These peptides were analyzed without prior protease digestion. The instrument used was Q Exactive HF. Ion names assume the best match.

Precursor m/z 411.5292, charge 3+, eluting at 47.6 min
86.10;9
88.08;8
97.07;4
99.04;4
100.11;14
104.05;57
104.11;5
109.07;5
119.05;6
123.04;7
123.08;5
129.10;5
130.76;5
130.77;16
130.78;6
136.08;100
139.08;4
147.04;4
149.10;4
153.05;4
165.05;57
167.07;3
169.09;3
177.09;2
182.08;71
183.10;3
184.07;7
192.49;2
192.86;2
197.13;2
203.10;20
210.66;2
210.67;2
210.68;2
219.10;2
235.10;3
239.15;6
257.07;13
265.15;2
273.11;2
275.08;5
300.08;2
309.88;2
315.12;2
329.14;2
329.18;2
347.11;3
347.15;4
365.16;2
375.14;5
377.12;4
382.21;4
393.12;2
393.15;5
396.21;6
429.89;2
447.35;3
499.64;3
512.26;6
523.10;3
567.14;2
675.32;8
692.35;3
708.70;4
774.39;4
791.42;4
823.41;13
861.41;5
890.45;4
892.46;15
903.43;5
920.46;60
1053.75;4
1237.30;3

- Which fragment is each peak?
  182.08 → y1 +Y
265.15 → b4(2+)
692.35 → b5 +Y
791.42 → b6 +V
396.21 → b6(2+)
920.46 → b7 +E
512.26 → b4-17
675.32 → b5-17
774.39 → b6-17
903.43 → b7-17
892.46 → a7
104.05 → imm(M)
136.08 → imm(Y)

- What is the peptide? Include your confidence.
  RRSEYVEMY
How sure: 99%

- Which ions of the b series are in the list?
  b4, b5, b6 and b7.